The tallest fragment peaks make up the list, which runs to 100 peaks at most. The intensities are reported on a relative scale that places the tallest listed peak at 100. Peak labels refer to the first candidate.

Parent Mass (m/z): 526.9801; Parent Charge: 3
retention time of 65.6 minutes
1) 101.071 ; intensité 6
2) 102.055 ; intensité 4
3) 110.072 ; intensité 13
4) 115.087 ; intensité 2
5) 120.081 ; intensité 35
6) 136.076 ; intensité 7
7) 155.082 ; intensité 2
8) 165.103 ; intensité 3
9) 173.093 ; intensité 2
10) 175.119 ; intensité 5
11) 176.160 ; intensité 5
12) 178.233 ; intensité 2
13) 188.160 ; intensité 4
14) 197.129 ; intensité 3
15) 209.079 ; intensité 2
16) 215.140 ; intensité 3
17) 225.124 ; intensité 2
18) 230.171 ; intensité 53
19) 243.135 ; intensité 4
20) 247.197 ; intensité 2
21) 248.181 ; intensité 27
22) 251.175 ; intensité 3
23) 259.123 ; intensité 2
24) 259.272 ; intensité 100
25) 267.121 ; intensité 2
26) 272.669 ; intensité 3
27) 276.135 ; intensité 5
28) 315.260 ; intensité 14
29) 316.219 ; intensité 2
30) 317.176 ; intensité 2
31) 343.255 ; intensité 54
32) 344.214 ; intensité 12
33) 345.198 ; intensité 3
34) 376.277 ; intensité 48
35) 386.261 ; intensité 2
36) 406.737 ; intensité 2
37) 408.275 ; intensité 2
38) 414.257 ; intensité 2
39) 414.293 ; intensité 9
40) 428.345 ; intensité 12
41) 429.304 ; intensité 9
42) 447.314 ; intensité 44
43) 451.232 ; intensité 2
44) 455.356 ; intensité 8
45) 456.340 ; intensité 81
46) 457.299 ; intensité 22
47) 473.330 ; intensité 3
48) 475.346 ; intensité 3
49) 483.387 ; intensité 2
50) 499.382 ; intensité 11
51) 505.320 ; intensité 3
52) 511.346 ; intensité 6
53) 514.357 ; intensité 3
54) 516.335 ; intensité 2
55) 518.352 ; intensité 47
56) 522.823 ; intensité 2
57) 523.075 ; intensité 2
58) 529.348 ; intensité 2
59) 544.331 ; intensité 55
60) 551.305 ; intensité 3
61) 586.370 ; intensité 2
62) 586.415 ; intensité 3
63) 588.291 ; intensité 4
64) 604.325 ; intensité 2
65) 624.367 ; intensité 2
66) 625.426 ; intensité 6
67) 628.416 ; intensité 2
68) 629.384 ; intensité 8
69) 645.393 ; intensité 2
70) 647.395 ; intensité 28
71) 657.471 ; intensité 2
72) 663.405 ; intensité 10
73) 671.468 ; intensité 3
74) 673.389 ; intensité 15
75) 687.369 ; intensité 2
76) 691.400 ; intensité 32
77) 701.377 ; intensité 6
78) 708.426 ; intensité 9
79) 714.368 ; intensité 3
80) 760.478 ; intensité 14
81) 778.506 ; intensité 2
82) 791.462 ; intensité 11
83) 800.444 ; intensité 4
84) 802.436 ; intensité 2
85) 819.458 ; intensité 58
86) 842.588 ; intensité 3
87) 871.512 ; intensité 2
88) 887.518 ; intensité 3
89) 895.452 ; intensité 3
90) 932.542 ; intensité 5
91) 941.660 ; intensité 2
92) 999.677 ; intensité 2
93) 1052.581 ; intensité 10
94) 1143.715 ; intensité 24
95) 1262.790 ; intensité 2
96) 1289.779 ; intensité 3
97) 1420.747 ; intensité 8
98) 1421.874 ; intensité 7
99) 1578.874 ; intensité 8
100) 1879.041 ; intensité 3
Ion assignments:
m/z 376.277: y1
m/z 447.314: y2
m/z 518.352: y3
m/z 647.395: y4
m/z 760.478: y5
m/z 344.214: b1
m/z 457.299: b2
m/z 544.331: b3
m/z 691.400: b4
m/z 819.458: b5
m/z 932.542: b6
m/z 629.384: y4-H2O
m/z 871.512: y6-NH3
m/z 673.389: b4-H2O
m/z 802.436: b5-NH3
m/z 316.219: a1
m/z 429.304: a2
m/z 516.335: a3
m/z 663.405: a4
m/z 791.462: a5
m/z 215.140: int(LE-CO)
m/z 225.124: int(LE-H2O)
m/z 243.135: int(LE)
m/z 276.135: int(FQ)
m/z 101.071: imm. Q
m/z 102.055: imm. E
m/z 120.081: imm. F
m/z 230.171: tag ion
Assignment: [TMT6plex]-NISFQLEAAK[TMT6plex]
Estimated confidence: very high, 99%
PTMs: a TMT 6/10/11-plex tag on the N-terminus and a TMT 6/10/11-plex tag on K10
Error: +0.1 ppm
Bond coverage: 9 of 9
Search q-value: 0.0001
Protein's organism: Bacillus subtilis
Residues whose order the peaks leave open: none

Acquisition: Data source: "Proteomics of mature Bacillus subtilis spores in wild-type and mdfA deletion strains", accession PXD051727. Organism of origin: Bacillus subtilis PY79. The peptides come from proteins digested with trypsin. Spectrometer: Orbitrap Fusion.